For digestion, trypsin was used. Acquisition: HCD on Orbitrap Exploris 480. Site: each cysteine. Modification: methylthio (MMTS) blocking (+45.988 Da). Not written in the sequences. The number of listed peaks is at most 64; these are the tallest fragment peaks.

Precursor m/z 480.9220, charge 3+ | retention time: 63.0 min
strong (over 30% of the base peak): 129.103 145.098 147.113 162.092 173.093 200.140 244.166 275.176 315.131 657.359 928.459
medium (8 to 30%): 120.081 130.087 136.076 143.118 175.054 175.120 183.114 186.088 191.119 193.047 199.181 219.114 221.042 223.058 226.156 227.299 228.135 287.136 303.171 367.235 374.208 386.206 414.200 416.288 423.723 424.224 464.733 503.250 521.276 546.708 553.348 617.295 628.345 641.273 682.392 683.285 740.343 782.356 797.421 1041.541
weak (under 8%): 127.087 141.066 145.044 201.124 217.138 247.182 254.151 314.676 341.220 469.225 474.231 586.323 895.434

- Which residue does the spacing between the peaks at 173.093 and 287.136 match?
  The spacing comes out at 114.043. That corresponds to asparagine (N), residue mass 114.043.

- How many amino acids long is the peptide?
  The peptide has 13 residues.

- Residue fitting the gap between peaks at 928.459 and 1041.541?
  The step is 113.082; leucine or isoleucine (L/I) has residue mass 113.084 and matches it.

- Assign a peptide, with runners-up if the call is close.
  TANLLMDEHGLVK (confident)

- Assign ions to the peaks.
  147.11 y1, 416.29 y4, 553.35 y5, 682.39 y6, 797.42 y7, 928.46 y8, 464.73 y8^2, 1041.54 y9, 521.28 y9^2, 173.09 b2, 287.14 b3, 129.10 y1-H2O, 130.09 y1-NH3, 145.10 a2, 341.22 NLL internal